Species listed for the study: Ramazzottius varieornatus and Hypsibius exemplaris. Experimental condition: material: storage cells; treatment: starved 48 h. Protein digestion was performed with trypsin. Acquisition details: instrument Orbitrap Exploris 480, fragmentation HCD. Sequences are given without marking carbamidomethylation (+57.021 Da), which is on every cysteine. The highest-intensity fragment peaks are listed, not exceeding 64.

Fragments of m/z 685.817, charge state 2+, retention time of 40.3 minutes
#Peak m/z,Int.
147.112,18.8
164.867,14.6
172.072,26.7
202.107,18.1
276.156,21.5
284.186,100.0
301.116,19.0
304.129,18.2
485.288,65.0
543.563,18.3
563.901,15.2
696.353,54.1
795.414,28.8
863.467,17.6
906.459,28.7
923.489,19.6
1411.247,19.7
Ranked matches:
#1 GNEM[Oxidation]QVGTYVEK	99%
Formula: C57H91N15O22S
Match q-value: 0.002
Protein's organism: Ramazzottius varieornatus
Residues whose order the peaks leave open: G1-N2, G7-V10
Identified fragments:
- 147.11: y1
- 172.07: b2
- 276.16: y2
- 301.12: b3
- 696.35: y6
- 795.41: y7
- 906.46: y8-NH3
- 923.49: y8